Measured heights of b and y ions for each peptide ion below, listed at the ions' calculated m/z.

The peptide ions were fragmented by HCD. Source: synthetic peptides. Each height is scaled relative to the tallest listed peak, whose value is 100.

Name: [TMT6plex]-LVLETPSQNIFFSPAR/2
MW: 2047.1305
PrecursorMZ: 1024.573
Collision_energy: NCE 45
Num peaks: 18
175.1190 26 y1
246.1561 1 y2
343.2088 13 y3
343.2543 100 b1
430.2408 8 y4
442.3227 61 b2
540.2853 11 y9++
555.4067 26 b3
577.3093 4 y5
684.4493 30 b4
724.3777 5 y6
785.4970 17 b5
837.4617 3 y7
969.5818 2 b7
1097.6404 1 b8
1166.5953 1 y10
1211.6833 1 b9
1263.6481 3 y11

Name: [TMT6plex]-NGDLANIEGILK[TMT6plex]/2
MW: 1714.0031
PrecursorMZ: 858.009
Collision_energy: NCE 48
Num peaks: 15
344.2131 18 b1
376.2757 25 y1
401.2346 9 b2
489.3598 17 y2
516.2615 100 b3
602.4438 3 y3
629.3456 22 b4
659.4653 7 y4
700.3827 19 b5
788.5079 2 y5
814.4257 29 b6
901.5920 2 y6
927.5097 3 b7
1056.5522 2 b8
1113.5737 4 b9

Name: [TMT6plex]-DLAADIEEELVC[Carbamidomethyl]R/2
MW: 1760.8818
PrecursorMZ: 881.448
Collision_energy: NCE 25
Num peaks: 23
175.1190 19 y1
335.1496 9 y2
345.1971 43 b1
434.2180 5 y3
458.2812 32 b2
529.3184 34 b3
547.3021 26 y4
600.3555 21 b4
676.3447 21 y5
715.3824 100 b5
805.3873 24 y6
828.4664 18 b6
934.4299 16 y7
957.5090 24 b7
1047.5139 75 y8
1086.5516 19 b8
1162.5409 16 y9
1215.5942 22 b9
1233.5780 24 y10
1304.6151 24 y11
1328.6783 10 b10
1417.6991 21 y12
1427.7467 13 b11

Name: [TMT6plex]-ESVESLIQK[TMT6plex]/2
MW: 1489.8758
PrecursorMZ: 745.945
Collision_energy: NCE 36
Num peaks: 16
359.2128 72 b1
376.2757 89 y1
446.2448 65 b2
504.3343 100 y2
545.3132 40 b3
617.4184 58 y3
674.3558 76 b4
730.5024 26 y4
761.3879 88 b5
817.5345 47 y5
874.4719 92 b6
946.5771 38 y6
987.5560 65 b7
1045.6455 17 y7
1115.6146 29 b8
1132.6775 39 y8

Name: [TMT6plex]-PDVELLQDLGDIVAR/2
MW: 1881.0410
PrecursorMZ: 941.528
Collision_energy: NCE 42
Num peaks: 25
175.1190 54 y1
246.1561 11 y2
327.2230 2 b1
345.2245 10 y3
372.2242 1 y7++
442.2499 100 b2
458.3085 92 y4
541.3184 21 b3
573.3355 5 y5
630.3569 7 y6
670.3609 61 b4
671.3723 10 y12++
743.4410 70 y7
783.4450 46 b5
858.4680 6 y8
896.5291 23 b6
986.5266 6 y9
1024.5876 6 b7
1099.6106 6 y10
1139.6146 18 b8
1212.6947 9 y11
1252.6986 2 b9
1341.7373 4 y12
1424.7471 5 b11
1440.8057 11 y13

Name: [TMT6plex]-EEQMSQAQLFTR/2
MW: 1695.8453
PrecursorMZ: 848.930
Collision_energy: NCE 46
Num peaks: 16
175.1190 61 y1
276.1666 12 y2
359.2128 56 b1
423.2350 10 y3
488.2554 63 b2
536.3191 8 y4
616.3140 100 b3
664.3777 2 y5
735.4148 4 y6
747.3544 41 b4
834.3865 27 b5
950.5054 4 y8
962.4451 22 b6
1033.4822 11 b7
1161.5408 3 b8
1209.6045 3 y10

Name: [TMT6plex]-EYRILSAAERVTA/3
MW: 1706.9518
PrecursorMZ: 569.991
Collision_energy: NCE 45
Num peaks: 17
191.1026 45 y2
339.6923 67 b3++
359.2128 100 b1
396.2343 11 b4++
446.2722 25 y4
496.2923 27 b6++
522.2761 64 b2
531.8109 47 b7++
567.3295 61 b8++
575.3148 25 y5
631.8508 88 b9++
646.3519 44 y6
675.3804 48 y12++
717.3890 38 y7
804.4210 95 y8
917.5051 55 y9
1030.5891 23 y10

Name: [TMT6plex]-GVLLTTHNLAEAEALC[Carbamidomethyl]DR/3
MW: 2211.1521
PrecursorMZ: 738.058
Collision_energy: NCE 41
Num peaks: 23
175.1190 66 y1
287.1917 13 b1
290.1459 8 y2
386.2601 59 b2
450.1765 10 y3
476.2949 20 b7++
499.3441 100 b3
533.3163 57 b8++
563.2606 8 y4
589.8584 9 b9++
612.4282 69 b4
625.3770 4 b10++
634.2977 32 y5
689.8983 3 b11++
713.4759 48 b5
725.4168 1 b12++
763.3403 9 y6
814.5236 44 b6
834.3774 26 y7
963.4200 19 y8
1034.4572 28 y9
1147.5413 15 y10
1261.5841 12 y11

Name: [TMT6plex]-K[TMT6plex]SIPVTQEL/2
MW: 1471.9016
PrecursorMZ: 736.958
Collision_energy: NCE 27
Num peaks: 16
132.1019 2 y1
261.1445 2 y2
389.2031 4 y3
442.8021 2 b4++
490.2508 5 y4
492.3363 20 b5++
542.8602 15 b6++
587.4281 4 b1
606.8895 40 b7++
671.4108 100 b8++
674.4601 3 b2
686.3719 23 y6
787.5442 27 b3
983.6653 11 b5
1084.7130 6 b6
1212.7716 2 b7

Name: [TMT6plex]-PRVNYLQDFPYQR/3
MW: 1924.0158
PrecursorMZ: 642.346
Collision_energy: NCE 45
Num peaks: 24
175.1190 98 y1
242.1657 15 b2++
282.1505 5 y4++
291.6999 4 b3++
303.1775 16 y2
348.7213 31 b4++
430.2530 24 b5++
466.2408 14 y3
483.3241 7 b2
486.7950 19 b6++
550.8243 22 b7++
563.2936 54 y4
582.3925 4 b3
608.3378 96 b8++
681.8720 3 b9++
696.4354 23 b4
710.3621 100 y5
825.3890 12 y6
859.4988 16 b5
953.4476 11 y7
972.5828 13 b6
1066.5316 6 y8
1215.6683 21 b8
1229.5950 4 y9

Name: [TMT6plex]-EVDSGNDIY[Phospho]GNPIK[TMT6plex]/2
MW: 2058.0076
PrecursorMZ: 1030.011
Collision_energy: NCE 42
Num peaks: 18
359.2128 90 b1
376.2757 100 y1
458.2812 28 b2
489.3598 8 y2
573.3082 78 b3
586.4125 75 y3
660.3402 14 b4
700.4555 7 y4
717.3616 11 b5
757.4769 10 y5
831.4046 11 b6
946.4315 57 b7
1000.5066 2 y6
1059.5156 8 b8
1113.5907 2 y7
1302.5453 2 b9
1359.5667 2 b10
1473.6096 2 b11